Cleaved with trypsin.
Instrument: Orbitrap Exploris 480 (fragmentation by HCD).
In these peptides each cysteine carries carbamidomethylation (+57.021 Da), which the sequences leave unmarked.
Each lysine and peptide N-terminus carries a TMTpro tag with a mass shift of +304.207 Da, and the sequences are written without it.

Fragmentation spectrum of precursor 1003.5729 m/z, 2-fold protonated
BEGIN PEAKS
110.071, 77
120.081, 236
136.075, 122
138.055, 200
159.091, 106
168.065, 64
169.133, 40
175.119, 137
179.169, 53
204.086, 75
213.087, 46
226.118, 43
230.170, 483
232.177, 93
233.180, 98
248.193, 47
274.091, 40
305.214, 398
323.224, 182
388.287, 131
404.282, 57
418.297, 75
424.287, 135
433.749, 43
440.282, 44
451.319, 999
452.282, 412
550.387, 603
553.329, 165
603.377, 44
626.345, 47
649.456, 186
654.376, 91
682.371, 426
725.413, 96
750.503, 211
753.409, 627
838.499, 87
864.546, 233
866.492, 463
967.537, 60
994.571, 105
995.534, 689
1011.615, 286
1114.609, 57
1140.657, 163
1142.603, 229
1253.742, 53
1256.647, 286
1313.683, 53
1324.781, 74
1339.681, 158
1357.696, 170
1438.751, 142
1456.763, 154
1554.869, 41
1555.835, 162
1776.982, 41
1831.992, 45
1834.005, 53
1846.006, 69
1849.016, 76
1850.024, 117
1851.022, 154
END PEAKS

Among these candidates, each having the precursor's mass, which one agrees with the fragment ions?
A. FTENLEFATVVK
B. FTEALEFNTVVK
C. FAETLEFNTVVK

Answer: B, FTEALEFNTVVK.

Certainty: 99%
What each peak is: 451.319: y1+, 550.387: y2+, 649.456: y3+, 750.503: y4+, 864.546: y5+, 1011.615: y6+, 1140.657: y7+, 1253.742: y8+, 1324.781: y9+, 1554.869: y11+, 452.282: b1+, 553.329: b2+, 682.371: b3+, 753.409: b4+, 866.492: b5+, 995.534: b6+, 1142.603: b7+, 1256.647: b8+, 1357.696: b9+, 1456.763: b10+, 1555.835: b11+, 1339.681: b9-H2O+, 1438.751: b10-H2O+, 424.287: a1+, 654.376: a3+, 725.413: a4+, 838.499: a5+, 967.537: a6+, 1114.609: a7+, 994.571: prec-H2O++, 120.081: immonium F, 305.214: tag ion